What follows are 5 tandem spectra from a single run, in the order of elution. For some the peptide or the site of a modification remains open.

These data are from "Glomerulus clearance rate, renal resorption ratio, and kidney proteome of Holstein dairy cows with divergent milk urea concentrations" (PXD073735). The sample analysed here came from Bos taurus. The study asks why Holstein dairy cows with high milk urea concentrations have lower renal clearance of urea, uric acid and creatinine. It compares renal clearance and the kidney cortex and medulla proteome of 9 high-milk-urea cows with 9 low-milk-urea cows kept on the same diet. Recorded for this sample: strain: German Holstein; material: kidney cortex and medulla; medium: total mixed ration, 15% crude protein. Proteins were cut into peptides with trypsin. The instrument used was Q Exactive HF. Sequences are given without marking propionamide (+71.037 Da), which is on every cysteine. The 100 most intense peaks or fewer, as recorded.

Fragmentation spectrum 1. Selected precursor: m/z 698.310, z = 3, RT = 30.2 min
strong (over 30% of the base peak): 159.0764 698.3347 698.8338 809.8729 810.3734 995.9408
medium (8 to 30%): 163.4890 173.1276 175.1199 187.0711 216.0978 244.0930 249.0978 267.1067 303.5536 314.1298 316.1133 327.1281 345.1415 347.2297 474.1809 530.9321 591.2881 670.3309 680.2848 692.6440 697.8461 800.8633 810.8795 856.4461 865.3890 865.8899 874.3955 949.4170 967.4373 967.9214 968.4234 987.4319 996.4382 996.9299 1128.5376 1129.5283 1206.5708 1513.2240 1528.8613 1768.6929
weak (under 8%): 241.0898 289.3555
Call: TGGEEPSEVEKNEDEDSLK picked at isotope +1
Probability correct: 99%
Could also be: none
Mods: none
Source protein: Paralemmin 3 (PALM3, A0A3Q1LZW1)
Protein positions: 590-608
Peak labels: 809.8729 -> y14 2+, 810.3734 -> y14 2+ isotope, 159.0764 -> b2, 995.9408 -> y18 2+, 967.4373 -> y17 2+, 187.0711 -> int(GE), 865.3890 -> y15-H2O 2+, 996.4382 -> y18 2+ isotope, 874.3955 -> y15 2+, 810.8795 -> y14 2+ 2nd isotope, 949.4170 -> y8, 216.0978 -> b3, 865.8899 -> y15-H2O 2+ isotope, 347.2297 -> y3, 244.0930 -> int(NE), 474.1809 -> b5, 800.8633 -> y14-H2O 2+, 1206.5708 -> y10, 316.1133 -> int(GEE), 327.1281 -> b4-H2O, 345.1415 -> b4, 987.4319 -> y18-NH3 2+, 591.2881 -> y5

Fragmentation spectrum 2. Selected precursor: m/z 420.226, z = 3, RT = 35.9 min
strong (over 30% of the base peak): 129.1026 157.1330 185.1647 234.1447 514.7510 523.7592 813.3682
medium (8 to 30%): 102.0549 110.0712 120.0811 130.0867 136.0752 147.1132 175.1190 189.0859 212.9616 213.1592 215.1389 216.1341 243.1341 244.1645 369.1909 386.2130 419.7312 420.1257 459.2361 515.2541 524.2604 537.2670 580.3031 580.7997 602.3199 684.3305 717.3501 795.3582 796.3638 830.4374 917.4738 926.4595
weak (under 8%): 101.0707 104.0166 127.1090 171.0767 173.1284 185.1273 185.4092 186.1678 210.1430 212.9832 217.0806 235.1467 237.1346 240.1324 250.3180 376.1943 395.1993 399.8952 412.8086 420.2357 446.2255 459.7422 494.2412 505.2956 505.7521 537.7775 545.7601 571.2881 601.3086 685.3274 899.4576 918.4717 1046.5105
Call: VLESLDRPN[+0.9840]SK
Probability correct: 99%
Could also be: none
Mods: deamidation on N9
Source protein: BRI3 binding protein (BRI3BP, F6QPX6)
Protein positions: 260-270
Peak labels: 185.1647 -> a2, 234.1447 -> y2, 129.1026 -> y1-H2O, 523.7592 -> y9 2+, 514.7510 -> y9-H2O 2+, 213.1592 -> b2, 917.4738 -> y8, 147.1132 -> y1, 580.3031 -> y10 2+, 215.1389 -> int(LE-CO), 459.2361 -> y8 2+, 524.2604 -> y9 2+ isotope, 130.0867 -> y1-NH3, 580.7997 -> y10 2+ isotope, 102.0549 -> imm. E, 602.3199 -> y5, 717.3501 -> y6, 515.2541 -> y9-H2O 2+ isotope, 216.1341 -> y2-H2O, 830.4374 -> y7, 189.0859 -> int(ES-CO), 243.1341 -> int(LE), 369.1909 -> int(DRP), 459.7422 -> y8 2+ isotope, 918.4717 -> y8 isotope, 186.1678 -> a2 isotope, 217.0806 -> int(ES), 1046.5105 -> y9, 571.2881 -> y10-H2O 2+, 235.1467 -> y2 isotope, 446.2255 -> y4, 899.4576 -> y8-H2O

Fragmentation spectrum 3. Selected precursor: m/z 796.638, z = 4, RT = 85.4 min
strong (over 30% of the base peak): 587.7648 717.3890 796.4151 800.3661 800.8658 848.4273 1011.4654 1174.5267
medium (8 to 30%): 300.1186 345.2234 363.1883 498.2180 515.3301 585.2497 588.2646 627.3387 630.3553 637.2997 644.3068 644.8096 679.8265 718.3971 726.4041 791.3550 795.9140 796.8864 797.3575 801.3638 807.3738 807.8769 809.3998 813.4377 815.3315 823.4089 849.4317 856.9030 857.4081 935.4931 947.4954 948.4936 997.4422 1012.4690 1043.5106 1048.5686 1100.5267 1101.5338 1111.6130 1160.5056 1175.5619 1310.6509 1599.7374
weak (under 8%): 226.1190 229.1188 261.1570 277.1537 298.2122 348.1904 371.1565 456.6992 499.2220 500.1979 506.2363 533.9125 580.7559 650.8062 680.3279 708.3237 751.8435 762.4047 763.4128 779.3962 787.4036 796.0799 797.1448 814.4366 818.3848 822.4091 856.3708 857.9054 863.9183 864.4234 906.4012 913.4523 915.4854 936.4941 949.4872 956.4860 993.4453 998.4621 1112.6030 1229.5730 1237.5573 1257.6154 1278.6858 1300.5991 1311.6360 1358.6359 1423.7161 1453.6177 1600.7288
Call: SPE[+14.0157]EGAETPVYLALLPSDAEGPHGEFISEK
Probability correct: 35%
Could also be: SPEE[+14.0157]GAETPVYLALLPSDAEGPHGEFISEK (35%); SPEEGAE[+14.0157]TPVYLALLPSDAEGPHGEFISEK (10%)
Too few site-determining ions to place the modification firmly.
Peak labels, assuming the first: 800.3661 -> y15 2+, 800.8658 -> y15 2+ isotope, 1011.4654 -> b10, 1174.5267 -> b11, 856.9030 -> y16 2+, 498.2180 -> int(PE[+14.0157]EGA), 801.3638 -> y15 2+ 2nd isotope, 1012.4690 -> b10 isotope, 1100.5267 -> y10, 585.2497 -> b6, 363.1883 -> y3, 857.4081 -> y16 2+ isotope, 791.3550 -> y15-H2O 2+, 815.3315 -> b8, 1043.5106 -> y9, 1599.7374 -> y15, 300.1186 -> int(PSD), 809.3998 -> y7, 1101.5338 -> y10 isotope, 913.4523 -> y17 2+, 533.9125 -> y15 3+, 751.8435 -> y14 2+, 1600.7288 -> y15 isotope, 348.1904 -> int(YLA), 500.1979 -> int(PSDAE), 1358.6359 -> b13, 499.2220 -> int(PE[+14.0157]EGA) isotope, 708.3237 -> y13 2+, 1229.5730 -> y11, 993.4453 -> b10-H2O, 1300.5991 -> y12, 650.8062 -> y12 2+, 298.2122 -> int(LAL), 371.1565 -> int(PSDA), 857.9054 -> y16 2+ 2nd isotope

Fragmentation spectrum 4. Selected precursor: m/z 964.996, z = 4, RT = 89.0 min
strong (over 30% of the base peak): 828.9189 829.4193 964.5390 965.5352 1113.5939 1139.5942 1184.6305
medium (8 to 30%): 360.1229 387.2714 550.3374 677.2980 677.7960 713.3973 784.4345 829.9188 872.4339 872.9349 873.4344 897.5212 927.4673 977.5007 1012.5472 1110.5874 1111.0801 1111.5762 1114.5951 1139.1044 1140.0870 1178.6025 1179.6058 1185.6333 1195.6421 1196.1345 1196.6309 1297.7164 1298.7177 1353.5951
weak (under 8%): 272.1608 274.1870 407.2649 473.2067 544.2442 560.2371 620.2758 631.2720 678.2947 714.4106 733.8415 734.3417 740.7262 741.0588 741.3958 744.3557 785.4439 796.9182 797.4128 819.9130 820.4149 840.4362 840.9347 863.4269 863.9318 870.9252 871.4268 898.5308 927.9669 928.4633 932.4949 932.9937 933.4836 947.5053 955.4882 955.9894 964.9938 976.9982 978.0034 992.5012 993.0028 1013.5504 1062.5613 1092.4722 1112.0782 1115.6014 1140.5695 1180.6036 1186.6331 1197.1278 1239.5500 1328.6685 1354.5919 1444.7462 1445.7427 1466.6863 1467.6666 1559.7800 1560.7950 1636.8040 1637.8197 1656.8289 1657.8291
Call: DPNPMHIDATFNIIGPGLVLSNPDRPCHQIDLFK picked at isotope +1
Probability correct: 90%
Could also be: none
Mods: only the fixed ones
Peak labels: 1139.1044 -> y20 2+, 1111.0801 -> y19 2+ isotope, 1110.5874 -> y19 2+, 1196.1345 -> y21 2+ isotope, 1195.6421 -> y21 2+, 1111.5762 -> y19 2+ 2nd isotope, 677.2980 -> b12 2+, 1196.6309 -> y21 2+ 2nd isotope, 677.7960 -> b12 2+ isotope, 977.5007 -> y16 2+ isotope, 1353.5951 -> b12, 927.4673 -> y15 2+, 976.9982 -> y16 2+, 797.4128 -> y21 3+, 733.8415 -> b13 2+, 927.9669 -> y15 2+ isotope, 741.0588 -> y19 3+ isotope, 740.7262 -> y19 3+, 1466.6863 -> b13, 1354.5919 -> b12 isotope, 734.3417 -> b13 2+ isotope, 1112.0782 -> y19 2+ 3rd isotope, 1636.8040 -> b15, 870.9252 -> y14 2+, 1092.4722 -> b10, 871.4268 -> y14 2+ isotope, 620.2758 -> b11 2+, 678.2947 -> b12 2+ 2nd isotope, 1239.5500 -> b11, 928.4633 -> y15 2+ 2nd isotope, 978.0034 -> y16 2+ 2nd isotope, 1637.8197 -> b15 isotope, 741.3958 -> y19 3+ 2nd isotope, 407.2649 -> y3, 1197.1278 -> y21 2+ 3rd isotope

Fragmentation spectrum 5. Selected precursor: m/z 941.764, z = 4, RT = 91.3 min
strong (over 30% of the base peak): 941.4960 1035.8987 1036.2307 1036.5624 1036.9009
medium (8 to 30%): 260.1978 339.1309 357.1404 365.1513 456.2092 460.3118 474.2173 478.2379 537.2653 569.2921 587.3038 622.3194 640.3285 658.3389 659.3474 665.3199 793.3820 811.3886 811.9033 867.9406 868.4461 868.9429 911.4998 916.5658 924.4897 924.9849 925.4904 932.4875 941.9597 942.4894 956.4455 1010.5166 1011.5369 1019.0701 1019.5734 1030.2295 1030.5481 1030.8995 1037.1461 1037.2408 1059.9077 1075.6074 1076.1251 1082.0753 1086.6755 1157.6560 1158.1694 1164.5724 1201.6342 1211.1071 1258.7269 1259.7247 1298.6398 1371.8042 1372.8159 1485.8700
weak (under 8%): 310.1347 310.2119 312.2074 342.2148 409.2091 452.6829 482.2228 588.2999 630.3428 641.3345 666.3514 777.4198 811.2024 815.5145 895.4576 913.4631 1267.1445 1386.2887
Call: N[+0.9840]GTTVLAPPDVQQQYLSSIQHLLGDGLTELITVIK picked at isotope +1
Probability correct: 90%
Could also be: none
Mods: deamidation on N1
Source protein: Peroxisomal biogenesis factor 3 (PEX3, A6H7C2)
Protein positions: 150-184
Peak labels: 1036.2307 -> y28 3+ isotope, 1036.5624 -> y28 3+ 2nd isotope, 1035.8987 -> y28 3+, 1036.9009 -> y28 3+ 3rd isotope, 456.2092 -> b5-H2O, 1258.7269 -> y12, 357.1404 -> b4-H2O, 640.3285 -> b7-H2O, 1019.5734 -> y19 2+ isotope, 658.3389 -> b7, 1371.8042 -> y13, 460.3118 -> y4, 1259.7247 -> y12 isotope, 916.5658 -> y8, 1019.0701 -> y19 2+, 1086.6755 -> y10, 537.2653 -> int(PPDVQ), 587.3038 -> b6, 1372.8159 -> y13 isotope, 569.2921 -> b6-H2O, 260.1978 -> y2, 474.2173 -> b5, 659.3474 -> b7 isotope, 665.3199 -> int(PPDVQQ), 1075.6074 -> y20 2+, 815.5145 -> y7, 630.3428 -> a7, 641.3345 -> b7-H2O isotope, 409.2091 -> int(PPDV)